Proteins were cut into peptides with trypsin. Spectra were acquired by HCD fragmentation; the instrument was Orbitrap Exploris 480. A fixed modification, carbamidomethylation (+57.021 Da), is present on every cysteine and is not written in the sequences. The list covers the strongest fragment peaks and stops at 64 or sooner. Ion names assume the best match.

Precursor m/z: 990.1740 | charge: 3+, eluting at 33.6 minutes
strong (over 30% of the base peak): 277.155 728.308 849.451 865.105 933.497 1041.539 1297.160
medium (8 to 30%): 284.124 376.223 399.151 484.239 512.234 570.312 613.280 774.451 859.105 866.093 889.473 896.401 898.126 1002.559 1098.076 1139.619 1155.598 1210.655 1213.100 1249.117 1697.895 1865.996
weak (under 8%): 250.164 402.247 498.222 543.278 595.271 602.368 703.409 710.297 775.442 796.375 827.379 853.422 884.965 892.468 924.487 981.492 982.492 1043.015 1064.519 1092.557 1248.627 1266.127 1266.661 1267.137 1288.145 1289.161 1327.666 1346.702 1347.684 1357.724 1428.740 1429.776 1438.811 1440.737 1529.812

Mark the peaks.
402.247	y3
602.368	y5
703.409	y6
774.451	y7
889.473	y8
1002.559	y9
1139.619	y10
570.312	y10^2
1210.655	y11
1357.724	y12
1428.740	y13
1529.812	y14
1697.895	y16
849.451	y16^2
884.965	y17^2
1865.996	y18
933.497	y18^2
1041.539	y20^2
1098.076	y21^2
1155.598	y22^2
1213.100	y23^2
1248.627	y24^2
1297.160	y25^2
865.105	y25^3
1346.702	y26^2
898.126	y26^3
277.155	b2
376.223	b3
924.487	y18-18^2
982.492	y19-17^2
1288.145	y25-18^2
284.124	internal-PAD
399.151	internal-PADD
512.234	internal-PADDL
613.280	internal-PADDLT
1249.117	y24^2+i

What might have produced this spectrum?
IYVPADDLTDPAPATAFAHLDATTVLNR [0.99]